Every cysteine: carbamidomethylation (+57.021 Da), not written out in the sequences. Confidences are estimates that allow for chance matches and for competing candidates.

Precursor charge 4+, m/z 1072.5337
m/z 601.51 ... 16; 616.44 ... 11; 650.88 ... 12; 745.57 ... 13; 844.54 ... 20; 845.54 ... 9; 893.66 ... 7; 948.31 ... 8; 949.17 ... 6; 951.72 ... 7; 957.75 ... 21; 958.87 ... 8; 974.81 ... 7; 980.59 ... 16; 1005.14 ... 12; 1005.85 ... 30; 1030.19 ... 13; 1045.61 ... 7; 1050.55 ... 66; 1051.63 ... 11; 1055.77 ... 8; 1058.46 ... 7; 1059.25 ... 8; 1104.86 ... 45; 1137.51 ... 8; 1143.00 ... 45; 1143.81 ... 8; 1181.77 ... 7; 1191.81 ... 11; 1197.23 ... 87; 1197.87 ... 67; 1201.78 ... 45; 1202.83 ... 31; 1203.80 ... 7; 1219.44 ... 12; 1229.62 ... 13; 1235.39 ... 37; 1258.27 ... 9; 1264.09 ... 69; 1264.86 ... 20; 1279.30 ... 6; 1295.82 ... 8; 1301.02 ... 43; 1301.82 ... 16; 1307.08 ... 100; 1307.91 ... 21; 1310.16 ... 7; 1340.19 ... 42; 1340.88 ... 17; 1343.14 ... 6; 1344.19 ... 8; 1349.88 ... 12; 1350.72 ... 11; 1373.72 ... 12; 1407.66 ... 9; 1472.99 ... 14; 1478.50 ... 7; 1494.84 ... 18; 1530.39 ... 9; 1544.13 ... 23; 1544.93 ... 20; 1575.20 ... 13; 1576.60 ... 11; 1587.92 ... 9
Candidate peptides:
1. GNVVESIYNYPTHQTFFSSSDKLSIGDVPFIVEESKPR | 99%
PTMs: none
Molecular formula: C194H292N48O62
Theoretical neutral mass: 4286.1172 Da
Mass error: -2.7 ppm
Explained intensity: 55%
Backbone bonds with an ion: 16 of 37
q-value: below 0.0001
Source protein: Pyridine nucleotide-disulphide oxidoreductase (NWMN_1388, A0A0H3K8L5)
Peak labels: y5 = 616.44, y6 = 745.57, y7 = 844.54, y8 = 957.75, y9 = 1104.86, y10 = 1201.78, y10++ = 601.51, y11 = 1301.02, y13 = 1472.99, y16++ = 893.66, y22++ = 1219.44, y25++ = 1407.66, y28++ = 1575.20, y28+++ = 1050.55, y30+++ = 1143.00, y31+++ = 1197.23, y33+++ = 1264.09, y34+++ = 1307.08, b28++ = 1544.13, y7 isotope = 845.54, y8 isotope = 958.87, y10 isotope = 1202.83

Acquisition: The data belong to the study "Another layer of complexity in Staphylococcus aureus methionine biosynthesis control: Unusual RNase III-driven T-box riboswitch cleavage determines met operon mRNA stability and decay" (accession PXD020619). This sample is of Staphylococcus aureus subsp. aureus str. Newman origin. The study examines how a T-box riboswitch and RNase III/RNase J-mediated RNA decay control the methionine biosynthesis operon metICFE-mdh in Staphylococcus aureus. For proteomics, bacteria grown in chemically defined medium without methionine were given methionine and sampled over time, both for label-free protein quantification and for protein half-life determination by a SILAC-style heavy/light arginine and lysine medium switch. Protein digestion was performed with trypsin. These are CID spectra. The fragment scans are low resolution (about ±0.5 m/z).